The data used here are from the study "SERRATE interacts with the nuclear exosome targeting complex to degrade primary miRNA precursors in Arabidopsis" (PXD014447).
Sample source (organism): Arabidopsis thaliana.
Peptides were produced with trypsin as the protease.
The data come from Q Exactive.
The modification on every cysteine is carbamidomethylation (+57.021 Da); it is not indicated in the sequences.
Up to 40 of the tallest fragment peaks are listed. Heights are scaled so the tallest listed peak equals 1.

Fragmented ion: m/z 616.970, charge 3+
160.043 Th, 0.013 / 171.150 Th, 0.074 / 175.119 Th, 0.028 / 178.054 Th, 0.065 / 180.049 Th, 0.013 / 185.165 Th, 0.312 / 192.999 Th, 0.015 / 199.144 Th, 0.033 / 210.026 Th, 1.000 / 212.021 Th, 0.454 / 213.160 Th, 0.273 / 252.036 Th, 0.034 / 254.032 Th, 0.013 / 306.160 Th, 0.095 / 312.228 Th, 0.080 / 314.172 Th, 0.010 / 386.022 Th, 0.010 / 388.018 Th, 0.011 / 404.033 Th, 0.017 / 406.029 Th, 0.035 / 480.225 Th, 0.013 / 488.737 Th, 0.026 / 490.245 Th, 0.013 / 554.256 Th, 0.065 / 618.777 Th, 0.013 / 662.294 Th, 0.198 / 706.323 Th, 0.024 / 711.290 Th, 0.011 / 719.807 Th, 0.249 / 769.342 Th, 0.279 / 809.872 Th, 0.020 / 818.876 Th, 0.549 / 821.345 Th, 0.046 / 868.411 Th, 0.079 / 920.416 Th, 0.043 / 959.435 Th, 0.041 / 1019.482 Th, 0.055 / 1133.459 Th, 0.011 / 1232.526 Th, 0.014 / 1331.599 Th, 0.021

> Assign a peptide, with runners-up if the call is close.
IVVVDSEMPSRGGSEMR
Probability: 99%

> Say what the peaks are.
y1 at 175.119, y2 at 306.160, y9++ at 488.737, y10++ at 554.256, y11++ at 618.777, y12++ at 662.294, y13++ at 719.807, y14++ at 769.342, y15++ at 818.876, y16++ at 868.411, b2 at 213.160, b3 at 312.228, y9-NH3 at 959.435, y9-NH3++ at 480.225, y13-NH3++ at 711.290, y15-H2O++ at 809.872, a2 at 185.165, int. VV-CO at 171.150, int. VV at 199.144, int. VVD at 314.172

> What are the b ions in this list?
b2 and b3.

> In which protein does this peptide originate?
Phospholipase D alpha 1 (PLDALPHA1, Q38882), residues 335 to 351; number of other genes with the same peptide: 2.